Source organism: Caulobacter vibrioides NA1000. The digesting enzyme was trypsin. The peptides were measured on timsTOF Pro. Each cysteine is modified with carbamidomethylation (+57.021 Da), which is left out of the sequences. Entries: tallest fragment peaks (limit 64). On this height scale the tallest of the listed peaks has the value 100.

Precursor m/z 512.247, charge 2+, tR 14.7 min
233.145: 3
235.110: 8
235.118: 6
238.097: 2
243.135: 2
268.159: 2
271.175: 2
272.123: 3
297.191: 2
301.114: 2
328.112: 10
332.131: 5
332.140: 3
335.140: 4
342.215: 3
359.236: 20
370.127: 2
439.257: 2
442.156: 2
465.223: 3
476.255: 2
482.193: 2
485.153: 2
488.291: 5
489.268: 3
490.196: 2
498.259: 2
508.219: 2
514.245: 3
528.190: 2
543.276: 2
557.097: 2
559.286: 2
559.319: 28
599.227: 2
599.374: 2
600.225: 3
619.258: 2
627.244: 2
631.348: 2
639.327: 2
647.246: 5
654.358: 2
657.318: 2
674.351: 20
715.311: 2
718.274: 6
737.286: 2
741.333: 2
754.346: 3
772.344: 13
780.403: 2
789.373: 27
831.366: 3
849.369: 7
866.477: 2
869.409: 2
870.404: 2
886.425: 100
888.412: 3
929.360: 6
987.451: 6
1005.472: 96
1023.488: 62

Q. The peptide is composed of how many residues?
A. 9 residues in total.

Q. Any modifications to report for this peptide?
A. No, none.

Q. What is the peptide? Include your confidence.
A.
* HPDDAEALR | secure

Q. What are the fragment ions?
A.
359.236  y3 +ALR
488.291  y4 +E
559.319  y5 +A
674.351  y6 +D
789.373  y7 +D
886.425  y8 +P
235.118  b2 +HP
849.369  b8
271.175  y2-NH3
342.215  y3-NH3
657.318  y6-NH3
772.344  y7-NH3
869.409  y8-NH3
332.131  b3-H2O
647.246  b6-H2O
718.274  b7-H2O
831.366  b8-H2O
1023.488  precursor
272.123  internal AEA
328.112  internal PDD
528.190  internal PDDAE
599.227  internal PDDAEA
870.404  y8-NH3 M+1

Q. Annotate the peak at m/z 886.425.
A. m/z 886.425 = y8; the last 8 residues (PDDAEALR), charge 1+.